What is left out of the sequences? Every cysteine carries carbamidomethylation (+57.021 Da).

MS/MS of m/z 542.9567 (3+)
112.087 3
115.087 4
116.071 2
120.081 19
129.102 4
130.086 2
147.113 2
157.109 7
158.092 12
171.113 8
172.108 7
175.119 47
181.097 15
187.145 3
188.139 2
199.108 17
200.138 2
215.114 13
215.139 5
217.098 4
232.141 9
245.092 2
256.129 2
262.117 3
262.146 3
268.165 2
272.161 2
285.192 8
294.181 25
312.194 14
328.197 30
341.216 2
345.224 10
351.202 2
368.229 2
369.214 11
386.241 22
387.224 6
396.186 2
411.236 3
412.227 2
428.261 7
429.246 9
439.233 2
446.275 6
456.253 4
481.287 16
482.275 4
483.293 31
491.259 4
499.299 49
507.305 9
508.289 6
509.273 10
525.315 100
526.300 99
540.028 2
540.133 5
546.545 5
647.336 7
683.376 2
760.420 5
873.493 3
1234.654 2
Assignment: FNLQNHLLGGASIDK (fairly high, 90%)
Calculated monoisotopic mass: 1625.8526 Da | Precursor mass error: -2.6 ppm | Explained intensity: 7% | Cleavages seen: 6 of 14 | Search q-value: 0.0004 | From protein: 3-isopropylmalate dehydrogenase (LEU1, Q6TWC4) | Organism: Sordaria macrospora | Order not shown by the fragments: F1-N2, L3-H6, G9-I13
Peak annotations: {"imm F": 120.081, "y7": 647.336, "y8": 760.420, "y1-18": 129.102, "b2": 262.117, "y9": 873.493, "b12-18": 1234.654, "b2-17": 245.092, "y1": 147.113, "y1-17": 130.086, "b13^2+": 683.376}

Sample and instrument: Derived from Sordaria macrospora. Conditions of this sample: material: mycelium; medium: biomalt maize medium (BMM), liquid; time: 3 days growth; extract: anti-TagRFP-T pulldown, in-gel tryptic digest. Protein digestion was performed with trypsin. These spectra were measured on Q Exactive HF. Multiply charged fragments may be listed at their singly charged m/z, since the data were charge-deconvoluted.